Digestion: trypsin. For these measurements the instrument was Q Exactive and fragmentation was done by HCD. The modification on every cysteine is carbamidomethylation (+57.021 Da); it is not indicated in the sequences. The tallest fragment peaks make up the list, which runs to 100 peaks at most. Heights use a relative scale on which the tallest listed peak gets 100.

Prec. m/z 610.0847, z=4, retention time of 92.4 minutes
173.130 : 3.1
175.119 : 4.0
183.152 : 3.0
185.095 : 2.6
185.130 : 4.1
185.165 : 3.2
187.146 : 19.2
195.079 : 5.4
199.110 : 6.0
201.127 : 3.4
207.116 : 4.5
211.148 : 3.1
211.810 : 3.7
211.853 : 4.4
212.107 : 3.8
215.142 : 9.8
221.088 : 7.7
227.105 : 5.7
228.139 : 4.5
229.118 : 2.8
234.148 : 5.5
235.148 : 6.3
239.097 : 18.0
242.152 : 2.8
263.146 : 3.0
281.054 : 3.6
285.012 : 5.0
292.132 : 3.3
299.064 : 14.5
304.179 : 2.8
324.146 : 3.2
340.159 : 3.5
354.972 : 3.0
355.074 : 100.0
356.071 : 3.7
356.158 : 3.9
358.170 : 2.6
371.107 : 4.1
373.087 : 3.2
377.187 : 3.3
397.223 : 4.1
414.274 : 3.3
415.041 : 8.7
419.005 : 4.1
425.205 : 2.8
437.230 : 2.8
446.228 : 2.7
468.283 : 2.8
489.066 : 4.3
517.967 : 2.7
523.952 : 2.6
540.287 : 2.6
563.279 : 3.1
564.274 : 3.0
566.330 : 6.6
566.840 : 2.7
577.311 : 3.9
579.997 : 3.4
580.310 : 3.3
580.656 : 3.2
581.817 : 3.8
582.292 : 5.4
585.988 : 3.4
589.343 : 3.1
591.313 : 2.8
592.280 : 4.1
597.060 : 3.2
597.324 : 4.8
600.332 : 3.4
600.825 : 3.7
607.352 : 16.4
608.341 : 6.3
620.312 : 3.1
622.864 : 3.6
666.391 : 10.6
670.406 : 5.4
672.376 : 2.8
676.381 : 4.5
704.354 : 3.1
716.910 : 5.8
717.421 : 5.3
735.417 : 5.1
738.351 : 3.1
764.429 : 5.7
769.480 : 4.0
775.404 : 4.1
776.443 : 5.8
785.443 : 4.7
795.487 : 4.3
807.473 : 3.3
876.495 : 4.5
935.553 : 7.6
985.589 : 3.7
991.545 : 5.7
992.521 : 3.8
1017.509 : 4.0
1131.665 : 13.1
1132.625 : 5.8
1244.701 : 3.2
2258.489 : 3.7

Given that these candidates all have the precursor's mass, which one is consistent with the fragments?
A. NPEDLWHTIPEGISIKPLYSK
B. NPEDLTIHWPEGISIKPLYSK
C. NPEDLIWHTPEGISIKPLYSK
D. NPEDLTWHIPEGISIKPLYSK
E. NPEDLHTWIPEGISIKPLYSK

Candidate C: NPEDLIWHTPEGISIKPLYSK.

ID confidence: 99%
Labelled peaks: b(2)-NH3 = 195.08, y(3)^2 = 199.11, b(2) = 212.11, y(2) = 234.15, y(5)^2 = 304.18, y(8)^2 = 468.28, y(14)^3 = 523.95, y(15)^3 = 585.99, y(5)-H2O = 589.34, y(5) = 607.35, y(12)^2 = 666.39, y(13)^2 = 716.91, y(6)-H2O = 717.42, y(14)-H2O^2 = 776.44, y(14)^2 = 785.44, y(8) = 935.55, y(17)^2 = 991.55